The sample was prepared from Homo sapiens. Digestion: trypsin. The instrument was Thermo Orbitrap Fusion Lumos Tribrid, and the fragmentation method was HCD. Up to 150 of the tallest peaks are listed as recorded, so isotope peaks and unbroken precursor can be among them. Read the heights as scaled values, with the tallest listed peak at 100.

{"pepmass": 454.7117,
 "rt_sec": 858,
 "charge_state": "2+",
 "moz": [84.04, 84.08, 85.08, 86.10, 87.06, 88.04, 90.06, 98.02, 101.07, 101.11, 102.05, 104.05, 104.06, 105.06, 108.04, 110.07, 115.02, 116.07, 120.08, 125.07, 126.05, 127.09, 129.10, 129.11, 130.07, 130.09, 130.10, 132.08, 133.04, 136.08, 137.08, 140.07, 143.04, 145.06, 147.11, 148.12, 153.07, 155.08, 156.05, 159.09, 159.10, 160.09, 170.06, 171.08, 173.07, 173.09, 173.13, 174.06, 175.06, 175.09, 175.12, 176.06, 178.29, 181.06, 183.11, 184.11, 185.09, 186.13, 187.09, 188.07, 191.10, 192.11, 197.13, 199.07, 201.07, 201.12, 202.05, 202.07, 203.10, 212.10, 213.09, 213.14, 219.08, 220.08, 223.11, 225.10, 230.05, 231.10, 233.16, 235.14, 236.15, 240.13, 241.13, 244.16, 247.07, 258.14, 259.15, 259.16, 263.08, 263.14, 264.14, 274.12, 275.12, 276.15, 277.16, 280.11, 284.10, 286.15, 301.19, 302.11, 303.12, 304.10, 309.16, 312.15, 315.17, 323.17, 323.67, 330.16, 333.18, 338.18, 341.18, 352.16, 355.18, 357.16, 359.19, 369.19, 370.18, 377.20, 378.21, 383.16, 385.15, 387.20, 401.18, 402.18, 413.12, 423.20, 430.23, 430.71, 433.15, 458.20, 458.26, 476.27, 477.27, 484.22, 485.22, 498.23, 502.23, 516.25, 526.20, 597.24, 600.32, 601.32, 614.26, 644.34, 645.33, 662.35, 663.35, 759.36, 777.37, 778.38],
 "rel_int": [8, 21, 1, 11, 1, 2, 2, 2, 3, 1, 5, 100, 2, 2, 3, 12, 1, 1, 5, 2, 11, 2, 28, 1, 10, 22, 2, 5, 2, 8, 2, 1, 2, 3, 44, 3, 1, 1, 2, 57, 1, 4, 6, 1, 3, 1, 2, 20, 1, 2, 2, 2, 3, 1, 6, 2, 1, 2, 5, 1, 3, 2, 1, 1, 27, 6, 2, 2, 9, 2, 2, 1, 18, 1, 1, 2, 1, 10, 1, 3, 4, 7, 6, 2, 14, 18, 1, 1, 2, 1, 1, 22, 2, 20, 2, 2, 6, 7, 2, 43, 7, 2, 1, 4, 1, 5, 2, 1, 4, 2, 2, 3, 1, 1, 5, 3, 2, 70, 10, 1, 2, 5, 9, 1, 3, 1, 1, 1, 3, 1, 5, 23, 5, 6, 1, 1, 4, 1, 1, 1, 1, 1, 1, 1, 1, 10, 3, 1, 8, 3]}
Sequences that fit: {"MDWVTEK": "99%"}
Chemical formula: C40H61N9O13S
Theoretical neutral mass: 907.4110 Da
Mass error: -2.3 ppm
Protein match: Metalloproteinase inhibitor 2 (TIMP2, P16035)
Taxon: Homo sapiens
Measured neutral mass: 907.409 Da
Order not shown by the fragments: none
Fragment assignments: 84.04: Imm-E-18, 84.08: Imm-K-17, 85.08: Imm-K-17 13C, 88.04: Imm-D, 101.11: Imm-K, 102.05: Imm-E, 104.05: Imm-M, 105.06: Imm-M 13C, 129.10: y1-18, 130.09: y1-17, 147.11: y1, 148.12: y1 13C, 159.09: Imm-W, 160.09: Imm-W 13C, 173.13: VT-28 internal, 183.11: VT-18 internal, 201.12: VT internal, 203.10: TE-28 internal, 213.09: TE-18 internal, 219.08: a2, 220.08: a2 13C, 231.10: TE internal, 247.07: b2, 258.14: y2-18, 259.15: y2-18 13C, 274.12: DW-28 internal, 275.12: DW-28 internal 13C, 276.15: y2, 277.16: y2 13C, 286.15: WV internal, 302.11: DW internal, 303.12: DW internal 13C, 312.15: VTE-18 internal, 323.17: y5-17^2, 323.67: y5-17^2 13C, 330.16: VTE internal, 359.19: y3-18, 369.19: WVT-18 internal, 377.20: y3, 378.21: y3 13C, 387.20: WVT internal, 401.18: DWV internal, 402.18: DWV internal 13C, 433.15: b3, 458.26: y4-18, 476.27: y4, 477.27: y4 13C, 502.23: DWVT internal, 516.25: WVTE internal, 644.34: y5-18, 645.33: y5-17, 662.35: y5, 663.35: y5 13C, 759.36: y6-18, 777.37: y6, 778.38: y6 13C